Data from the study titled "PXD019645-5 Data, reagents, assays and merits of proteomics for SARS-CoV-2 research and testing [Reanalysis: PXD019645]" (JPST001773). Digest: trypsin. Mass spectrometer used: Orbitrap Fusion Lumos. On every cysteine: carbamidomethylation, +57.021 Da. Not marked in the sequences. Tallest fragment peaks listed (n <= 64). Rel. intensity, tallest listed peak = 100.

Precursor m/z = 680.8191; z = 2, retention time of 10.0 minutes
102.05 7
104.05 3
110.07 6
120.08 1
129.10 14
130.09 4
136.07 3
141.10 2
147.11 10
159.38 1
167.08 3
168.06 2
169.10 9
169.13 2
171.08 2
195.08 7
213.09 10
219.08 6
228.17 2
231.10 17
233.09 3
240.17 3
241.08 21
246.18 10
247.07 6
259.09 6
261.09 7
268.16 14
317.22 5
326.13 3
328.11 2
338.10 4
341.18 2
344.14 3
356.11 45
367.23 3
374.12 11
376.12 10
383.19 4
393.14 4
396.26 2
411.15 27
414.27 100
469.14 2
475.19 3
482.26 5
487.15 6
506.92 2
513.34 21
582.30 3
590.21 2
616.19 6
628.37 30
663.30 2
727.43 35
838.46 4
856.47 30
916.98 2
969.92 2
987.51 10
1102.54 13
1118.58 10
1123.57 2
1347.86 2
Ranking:
- EEDMEVDVPAVK, 0.99
Mods: none
Chemical formula: C57H93N13O23S
Monoisotopic mass: 1359.6228 Da
Share of listed intensity explained: 80%
Residues the ladder does not order: none
Fragment annotation: a1 at 102.05, immonium M at 104.05, y1-H2O at 129.10, y1-NH3 at 130.09, internal PA-CO at 141.10, y1 at 147.11, internal PA at 169.10, internal DM-CO at 219.08, y2-H2O at 228.17, a2 at 231.10, internal ME-CO at 233.09, b2-H2O at 241.08, y2 at 246.18, internal DM at 247.07, b2 at 259.09, internal ME at 261.09, internal VPA at 268.16, y3 at 317.22, internal EVD-H2O at 326.13, internal EVD at 344.14, b3-H2O at 356.11, internal VPAV at 367.23, b3 at 374.12, internal EDM at 376.12, internal DVPA at 383.19, y4-H2O at 396.26, y4 at 414.27, b4-H2O at 487.15, y5 at 513.34, b5-H2O at 616.19, y6 at 628.37, y7 at 727.43, y8-H2O at 838.46, y8 at 856.47, y9 at 987.51, y10 at 1102.54